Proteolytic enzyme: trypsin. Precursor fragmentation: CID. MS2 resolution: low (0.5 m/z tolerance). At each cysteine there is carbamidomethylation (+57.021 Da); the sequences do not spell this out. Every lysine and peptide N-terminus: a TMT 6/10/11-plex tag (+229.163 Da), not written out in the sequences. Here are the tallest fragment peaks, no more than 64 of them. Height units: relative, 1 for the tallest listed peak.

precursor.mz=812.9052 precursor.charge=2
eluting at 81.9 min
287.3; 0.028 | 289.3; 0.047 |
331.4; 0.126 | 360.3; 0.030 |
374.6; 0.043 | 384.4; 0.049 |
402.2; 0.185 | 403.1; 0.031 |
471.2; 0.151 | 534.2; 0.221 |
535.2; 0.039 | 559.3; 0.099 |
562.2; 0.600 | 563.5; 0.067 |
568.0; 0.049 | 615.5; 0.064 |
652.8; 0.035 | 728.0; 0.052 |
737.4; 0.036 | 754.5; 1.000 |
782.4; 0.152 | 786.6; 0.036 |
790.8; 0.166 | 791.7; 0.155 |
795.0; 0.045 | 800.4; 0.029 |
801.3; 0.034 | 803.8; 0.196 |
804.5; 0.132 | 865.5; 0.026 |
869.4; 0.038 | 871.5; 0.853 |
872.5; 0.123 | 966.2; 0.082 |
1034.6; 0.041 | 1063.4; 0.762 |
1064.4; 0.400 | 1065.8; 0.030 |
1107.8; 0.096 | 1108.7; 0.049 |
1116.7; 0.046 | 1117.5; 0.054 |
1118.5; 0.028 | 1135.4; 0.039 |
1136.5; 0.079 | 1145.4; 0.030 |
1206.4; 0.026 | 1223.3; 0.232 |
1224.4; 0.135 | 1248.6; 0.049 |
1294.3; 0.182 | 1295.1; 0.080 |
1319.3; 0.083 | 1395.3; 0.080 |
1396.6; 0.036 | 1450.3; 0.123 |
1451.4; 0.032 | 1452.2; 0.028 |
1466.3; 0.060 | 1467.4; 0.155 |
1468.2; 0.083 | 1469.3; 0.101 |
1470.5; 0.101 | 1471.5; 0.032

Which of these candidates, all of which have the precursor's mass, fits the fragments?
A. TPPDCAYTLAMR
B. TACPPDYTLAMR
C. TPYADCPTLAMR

TACPPDYTLAMR, choice B. Series b and y, matched ions: 10 for A, 15 for B and 7 for C.

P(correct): 0.99
Fragment assignments: 754.5 -> y6, 869.4 -> y7, 966.2 -> y8, 1063.4 -> y9, 1223.3 -> y10, 1294.3 -> y11, 331.4 -> b1, 402.2 -> b2, 562.2 -> b3, 871.5 -> b6, 1034.6 -> b7, 1135.4 -> b8, 1248.6 -> b9, 1319.3 -> b10, 737.4 -> y6-NH3, 1206.4 -> y10-NH3, 1117.5 -> b8-H2O, 534.2 -> a3, 803.8 -> p-H2O 2+, 403.1 -> b2 iso1, 872.5 -> b6 iso1, 1064.4 -> y9 iso1, 1118.5 -> b8-H2O iso1, 1224.4 -> y10 iso1, 1295.1 -> y11 iso1